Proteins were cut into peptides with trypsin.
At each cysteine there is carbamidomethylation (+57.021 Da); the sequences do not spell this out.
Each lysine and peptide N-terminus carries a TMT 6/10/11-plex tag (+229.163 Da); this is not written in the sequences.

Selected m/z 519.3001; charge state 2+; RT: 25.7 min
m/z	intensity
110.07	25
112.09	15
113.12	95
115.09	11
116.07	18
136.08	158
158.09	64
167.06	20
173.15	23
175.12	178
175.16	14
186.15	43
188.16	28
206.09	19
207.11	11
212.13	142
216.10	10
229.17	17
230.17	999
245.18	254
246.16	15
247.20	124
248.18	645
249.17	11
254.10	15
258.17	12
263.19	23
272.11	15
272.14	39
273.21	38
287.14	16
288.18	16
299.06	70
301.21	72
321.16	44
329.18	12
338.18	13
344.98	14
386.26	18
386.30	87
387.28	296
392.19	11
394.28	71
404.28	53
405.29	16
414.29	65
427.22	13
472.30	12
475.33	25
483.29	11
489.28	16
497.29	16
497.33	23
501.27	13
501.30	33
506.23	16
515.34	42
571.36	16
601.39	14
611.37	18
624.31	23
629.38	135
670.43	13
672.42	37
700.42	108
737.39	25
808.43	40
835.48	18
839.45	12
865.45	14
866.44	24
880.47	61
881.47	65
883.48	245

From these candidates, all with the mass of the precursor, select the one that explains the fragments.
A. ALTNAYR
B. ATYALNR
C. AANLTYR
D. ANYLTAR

Select A (ALTNAYR).

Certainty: 0.99
Fragment annotation: 112.09: Imm-R-NH3 | 136.08: Imm-Y | 158.09: y1-NH3+ | 175.12: y1+ | 230.17: tag ion | 273.21: a1+ | 287.14: internal-TNA | 301.21: b1+ | 321.16: y2-NH3+ | 329.18: internal-LTN | 338.18: y2+ | 386.30: a2+ | 392.19: y3-NH3+ | 414.29: b2+ | 497.33: b3-H2O+ | 506.23: y4-NH3+ | 515.34: b3+ | 601.39: a4+ | 611.37: b4-H2O+ | 624.31: y5+ | 629.38: b4+ | 672.42: a5+ | 700.42: b5+ | 737.39: y6+